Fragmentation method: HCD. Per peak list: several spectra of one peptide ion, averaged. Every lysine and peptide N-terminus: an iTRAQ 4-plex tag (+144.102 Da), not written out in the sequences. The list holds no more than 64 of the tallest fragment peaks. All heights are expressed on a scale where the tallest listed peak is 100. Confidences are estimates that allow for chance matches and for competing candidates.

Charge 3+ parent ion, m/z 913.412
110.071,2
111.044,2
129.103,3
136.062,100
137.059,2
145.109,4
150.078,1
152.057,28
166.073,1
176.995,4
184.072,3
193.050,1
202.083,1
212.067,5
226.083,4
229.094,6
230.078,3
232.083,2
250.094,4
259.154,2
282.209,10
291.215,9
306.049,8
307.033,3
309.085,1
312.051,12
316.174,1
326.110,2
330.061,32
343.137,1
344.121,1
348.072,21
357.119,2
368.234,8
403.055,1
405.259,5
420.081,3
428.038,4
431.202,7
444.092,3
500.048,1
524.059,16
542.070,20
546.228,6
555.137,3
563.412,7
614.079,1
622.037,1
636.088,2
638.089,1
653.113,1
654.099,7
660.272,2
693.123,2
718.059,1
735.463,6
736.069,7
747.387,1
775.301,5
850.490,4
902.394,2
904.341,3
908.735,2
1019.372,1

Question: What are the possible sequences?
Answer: GNDDNDENNNNSNNNVDGDKK
Posterior probability: 99%

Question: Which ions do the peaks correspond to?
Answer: 291.215 (y1); 563.412 (y2); 282.209 (y2 2+); 735.463 (y4); 368.234 (y4 2+); 850.490 (y5); 316.174 (b2); 431.202 (b3); 546.228 (b4); 660.272 (b5); 775.301 (b6); 904.341 (b7); 145.109 (cleaved tag)

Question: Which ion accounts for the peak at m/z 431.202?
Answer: m/z 431.202: b3, the first 3 residues (GND), charge 1+.

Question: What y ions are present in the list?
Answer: y1, y2, y4 and y5.

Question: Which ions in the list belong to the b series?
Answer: b2, b3, b4, b5, b6 and b7.